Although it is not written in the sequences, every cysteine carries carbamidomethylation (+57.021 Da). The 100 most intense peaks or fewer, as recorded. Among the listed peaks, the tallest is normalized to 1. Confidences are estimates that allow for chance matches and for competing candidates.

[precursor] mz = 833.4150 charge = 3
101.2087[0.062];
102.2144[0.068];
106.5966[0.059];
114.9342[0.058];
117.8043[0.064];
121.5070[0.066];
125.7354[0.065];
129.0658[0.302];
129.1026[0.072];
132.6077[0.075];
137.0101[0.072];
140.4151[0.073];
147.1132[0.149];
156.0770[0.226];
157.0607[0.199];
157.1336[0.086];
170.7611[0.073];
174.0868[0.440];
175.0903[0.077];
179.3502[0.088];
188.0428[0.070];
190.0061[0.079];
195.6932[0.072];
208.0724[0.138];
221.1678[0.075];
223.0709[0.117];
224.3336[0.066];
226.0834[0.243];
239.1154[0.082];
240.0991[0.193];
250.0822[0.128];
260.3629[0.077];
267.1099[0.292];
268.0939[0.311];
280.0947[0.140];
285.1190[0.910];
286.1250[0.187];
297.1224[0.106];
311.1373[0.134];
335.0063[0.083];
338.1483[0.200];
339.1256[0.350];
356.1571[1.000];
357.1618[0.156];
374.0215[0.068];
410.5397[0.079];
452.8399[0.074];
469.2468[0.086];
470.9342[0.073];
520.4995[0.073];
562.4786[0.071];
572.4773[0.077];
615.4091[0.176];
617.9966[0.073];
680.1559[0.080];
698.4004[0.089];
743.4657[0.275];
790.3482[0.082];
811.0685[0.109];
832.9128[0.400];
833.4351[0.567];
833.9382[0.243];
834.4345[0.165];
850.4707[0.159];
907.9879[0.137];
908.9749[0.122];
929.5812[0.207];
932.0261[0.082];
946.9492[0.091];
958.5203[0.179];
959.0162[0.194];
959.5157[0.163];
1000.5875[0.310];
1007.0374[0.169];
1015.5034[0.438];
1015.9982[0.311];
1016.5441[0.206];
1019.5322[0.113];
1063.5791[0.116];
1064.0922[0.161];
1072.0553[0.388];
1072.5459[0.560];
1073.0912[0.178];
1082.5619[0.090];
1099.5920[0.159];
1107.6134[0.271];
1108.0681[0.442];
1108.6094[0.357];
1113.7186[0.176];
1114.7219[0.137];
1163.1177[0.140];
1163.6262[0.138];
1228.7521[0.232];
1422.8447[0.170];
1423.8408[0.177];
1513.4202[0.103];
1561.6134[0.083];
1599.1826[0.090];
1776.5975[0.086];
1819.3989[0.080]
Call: (ac)-NQALNTDNYGHDLASVQALQRK 90%
Elemental formula: C105H168N34O37
Precursor mass error: -3.1 ppm
From protein: Spectrin alpha chain, non-erythrocytic 1 (SPTAN1, Q13813)
Protein positions: 1253-1274
Observed mass: 2497.223 Da
Fragment matches: 356.1571 -> b3+ | 285.1190 -> b2+ | 1015.5034 -> y18++ | 1072.0553 -> y19++ | 339.1256 -> b3-NH3+ | 268.0939 -> b2-NH3+ | 1015.9982 -> y18++ isotope | 1000.5875 -> y9+ | 129.0658 -> a1+ | 267.1099 -> b2-H2O+ | 743.4657 -> y6+ | 338.1483 -> b3-H2O+ | 157.0607 -> b1+ | 286.1250 -> b2+ isotope | 357.1618 -> b3+ isotope | 147.1132 -> y1+ | 469.2468 -> b4+ | 129.1026 -> y1-H2O+

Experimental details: Sample from Homo sapiens. Proteins were subjected to digestion with trypsin. Peptides were fragmented with HCD.